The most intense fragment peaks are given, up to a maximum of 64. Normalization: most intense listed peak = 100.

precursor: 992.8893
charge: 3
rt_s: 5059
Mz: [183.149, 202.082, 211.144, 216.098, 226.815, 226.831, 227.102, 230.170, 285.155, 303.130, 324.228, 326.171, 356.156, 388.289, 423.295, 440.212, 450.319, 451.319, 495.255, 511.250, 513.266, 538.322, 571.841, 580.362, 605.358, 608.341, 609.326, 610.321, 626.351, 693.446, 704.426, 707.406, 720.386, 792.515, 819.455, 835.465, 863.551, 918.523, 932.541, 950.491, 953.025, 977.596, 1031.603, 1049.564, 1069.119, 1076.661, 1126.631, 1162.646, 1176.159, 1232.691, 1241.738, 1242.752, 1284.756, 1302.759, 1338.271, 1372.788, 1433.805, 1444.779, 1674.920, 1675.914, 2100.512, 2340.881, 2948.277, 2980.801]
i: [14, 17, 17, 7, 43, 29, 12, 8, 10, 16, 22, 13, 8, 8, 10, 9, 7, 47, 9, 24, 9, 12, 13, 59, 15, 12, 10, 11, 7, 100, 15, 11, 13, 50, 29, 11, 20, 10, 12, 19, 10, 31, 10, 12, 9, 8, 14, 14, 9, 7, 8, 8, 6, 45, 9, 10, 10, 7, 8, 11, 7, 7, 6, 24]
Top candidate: SNTPILVDGK[TMTpro]DVMPEVNAVLEK[TMTpro], probability 50%; alternatively SNTPIIVDGK[TMTpro]DVMPEVNAVLEK[TMTpro], probability 50%
The I/L forms fit the peaks equally well.
Measured neutral mass: 2975.646 Da
Fragment ions, assuming the first: 183.149 is int. PI-CO, 202.082 is b2, 211.144 is int. PI, 216.098 is int. NT, 227.102 is int. PE, 285.155 is int. VNA, 303.130 is b3, 324.228 is int. PIL, 326.171 is int. PEV, 423.295 is int. PILV, 440.212 is int. PEVN, 451.319 is y1, 495.255 is b5-H2O, 511.250 is int. PEVNA, 513.266 is b5, 538.322 is int. PILVD, 580.362 is y2, 605.358 is int. DGK[TMTpro], 608.341 is b6-H2O, 609.326 is b6-NH3, 610.321 is int. PEVNAV, 626.351 is b6, 693.446 is y3, 704.426 is int. VDGK[TMTpro], 707.406 is b7-H2O, 720.386 is int. DGK[TMTpro]D, 792.515 is y4, 863.551 is y5, 977.596 is y6, 1031.603 is y13-H2O 2+, 1069.119 is y14 2+, 1076.661 is y7, 1126.631 is y15 2+, 1176.159 is y16 2+, 1232.691 is y17 2+, 1284.756 is y9-H2O, 1302.759 is y9, 1433.805 is y10

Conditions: Enzymatic digestion was performed using trypsin. Analysis was carried out on Orbitrap Fusion Lumos.